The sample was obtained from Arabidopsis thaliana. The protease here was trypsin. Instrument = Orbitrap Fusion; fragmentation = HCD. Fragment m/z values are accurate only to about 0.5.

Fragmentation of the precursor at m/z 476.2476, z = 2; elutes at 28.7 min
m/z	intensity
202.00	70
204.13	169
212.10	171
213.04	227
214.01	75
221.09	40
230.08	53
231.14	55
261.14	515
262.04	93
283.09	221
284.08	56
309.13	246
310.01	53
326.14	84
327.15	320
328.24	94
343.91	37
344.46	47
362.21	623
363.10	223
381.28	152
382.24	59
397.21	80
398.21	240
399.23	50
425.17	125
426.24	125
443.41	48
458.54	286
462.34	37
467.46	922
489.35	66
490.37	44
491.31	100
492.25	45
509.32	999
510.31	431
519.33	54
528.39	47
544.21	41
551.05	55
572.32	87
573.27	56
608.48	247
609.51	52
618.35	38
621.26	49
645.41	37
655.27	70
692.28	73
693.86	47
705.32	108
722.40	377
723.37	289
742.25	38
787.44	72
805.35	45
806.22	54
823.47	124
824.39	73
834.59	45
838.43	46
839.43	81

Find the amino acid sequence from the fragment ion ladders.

The 2+ precursor ion, m/z 476.2476, has neutral mass 950.481 Da.

From the C-terminus, the y series, with water plus one proton (19.018) as its origin:
y2 204.13: +185.11 = tentatively A + N, or G + K/Q, order unknown
y3 261.14: +57.01 = G
y4 362.21: +101.07 = T
y5 509.32: +147.11 = F
y6 608.48: +99.16 = V
y7 722.40: +113.92 = N
y8 823.47: +101.07 = T
Final y -> MH+: 128.02 = K/Q

The b ions, taken from the N-terminus, build up from a proton (1.007):
b2 230.08: +229.07 = tentatively D + N, or K/Q + T, order unknown
b(n) 805.35: +575.27 = an unassigned stretch
Last b -> MH+ - H2O (whole peptide): 128.13 = K/Q

From b 805.35, y 204.13 and the neutral mass: 56.98 = G

The peptide assignment is QTNVFTGGK, for which the calculated mass is 950.482 Da. Caveat: nothing in these steps tells K from Q.

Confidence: very high
Peak assignments: 204.13 is y2, 212.10 is b2-H2O, 213.04 is b2-NH3, 230.08 is b2, 261.14 is y3, 326.14 is b3-H2O, 327.15 is b3-NH3, 362.21 is y4, 363.10 is y4 isotope, 425.17 is b4-H2O, 467.46 is parent-H2O^2+, 491.31 is y5-H2O, 509.32 is y5, 510.31 is y5 isotope, 572.32 is b5-H2O, 608.48 is y6, 609.51 is y6 isotope, 705.32 is y7-NH3, 722.40 is y7, 787.44 is b8-H2O, 805.35 is b8, 823.47 is y8, 824.39 is y8 isotope